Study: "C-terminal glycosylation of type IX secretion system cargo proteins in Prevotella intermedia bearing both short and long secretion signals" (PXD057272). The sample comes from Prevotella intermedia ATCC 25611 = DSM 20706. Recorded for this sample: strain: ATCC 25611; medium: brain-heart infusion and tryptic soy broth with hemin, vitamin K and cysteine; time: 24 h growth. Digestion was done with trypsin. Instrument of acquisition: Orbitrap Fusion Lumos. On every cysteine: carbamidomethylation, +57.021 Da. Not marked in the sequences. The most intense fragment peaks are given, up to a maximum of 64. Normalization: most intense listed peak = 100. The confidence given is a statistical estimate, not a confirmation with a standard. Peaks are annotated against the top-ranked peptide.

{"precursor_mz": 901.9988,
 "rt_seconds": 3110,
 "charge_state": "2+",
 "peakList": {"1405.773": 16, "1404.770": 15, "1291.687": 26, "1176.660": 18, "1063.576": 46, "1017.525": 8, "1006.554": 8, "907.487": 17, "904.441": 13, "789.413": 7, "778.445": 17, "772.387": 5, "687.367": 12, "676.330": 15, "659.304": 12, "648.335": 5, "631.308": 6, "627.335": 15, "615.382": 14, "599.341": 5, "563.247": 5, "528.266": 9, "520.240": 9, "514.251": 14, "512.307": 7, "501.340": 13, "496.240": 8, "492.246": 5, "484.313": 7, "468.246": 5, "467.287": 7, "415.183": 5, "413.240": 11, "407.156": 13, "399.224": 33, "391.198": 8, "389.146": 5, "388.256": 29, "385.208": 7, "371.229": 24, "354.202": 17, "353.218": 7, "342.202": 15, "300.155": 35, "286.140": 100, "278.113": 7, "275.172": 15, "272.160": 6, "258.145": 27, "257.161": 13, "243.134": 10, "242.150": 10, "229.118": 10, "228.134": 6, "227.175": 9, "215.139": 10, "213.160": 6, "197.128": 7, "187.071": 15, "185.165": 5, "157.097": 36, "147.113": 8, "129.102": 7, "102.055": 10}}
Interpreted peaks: 147.113 y1 +K; 275.172 y2 +Q; 388.256 y3 +I; 501.340 y4 +I; 615.382 y5 +N; 778.445 y6 +Y; 907.487 y7 +E; 1006.554 y8 +V; 1063.576 y9 +G; 1176.660 y10 +L; 1291.687 y11 +D; 1404.770 y12 +L; 157.097 b2 +VG; 286.140 b3 +E; 399.224 b4 +I; 512.307 b5 +L; 627.335 b6 +D; 257.161 y2-H2O; 371.229 y3-NH3; 484.313 y4-NH3; 129.102 a2; 258.145 a3; 599.341 a6; 187.071 GE internal; 215.139 EI-CO internal; 227.175 IL internal; 228.134 NI internal; 229.118 LD internal; 242.150 IQ internal; 243.134 EI internal; 278.113 YN internal; 300.155 GEI internal; 342.202 ILD internal; 385.208 DLGV internal; 389.146 EYN-H2O internal; 391.198 YNI internal; 407.156 EYN internal; 413.240 GEIL internal; 520.240 EYNI internal; 102.055 immonium E; 1405.773 y12 M+1
ID: VGEILDLGVEYNIIQK (prob. 0.99)
Molecular formula: C82H135N19O26
Calculated mass: 1801.9826 Da
Measured neutral mass: 1801.983 Da
Residues whose order the peaks leave open: V1-G2